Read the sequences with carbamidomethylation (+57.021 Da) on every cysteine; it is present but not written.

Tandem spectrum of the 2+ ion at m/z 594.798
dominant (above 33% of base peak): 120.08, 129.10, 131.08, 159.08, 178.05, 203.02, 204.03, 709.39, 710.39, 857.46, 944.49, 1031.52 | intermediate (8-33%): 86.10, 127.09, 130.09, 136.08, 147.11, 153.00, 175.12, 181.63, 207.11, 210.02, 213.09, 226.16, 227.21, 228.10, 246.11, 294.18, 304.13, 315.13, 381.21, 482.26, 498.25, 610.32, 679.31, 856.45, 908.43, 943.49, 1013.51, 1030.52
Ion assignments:
  147.11 y1+
  294.18 y2+
  381.21 y3+
  482.26 y4+
  610.32 y5+
  709.39 y6+
  856.45 y7+
  943.49 y8+
  1030.52 y9+
  159.08 b2+
  246.11 b3+
  129.10 y1-H2O+
  130.09 y1-NH3+
  228.10 b3-H2O+
  315.13 b4-H2O+
  131.08 a2+
  120.08 F immonium
Candidates, best first:
* SASSFVQTSFK	0.99
Calculated mass: 1187.5823 Da
Explained intensity: 44%
Backbone bonds with an ion: 9 of 10
Neutral mass: 1187.581 Da

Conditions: The biological material was derived from Mus musculus. Sample details: material: keratinocytes; genotype: Cre-inducible TurboID-MAP3K1 transgenic. The proteins had been digested by trypsin. Instrument: Orbitrap Eclipse (fragmentation by HCD).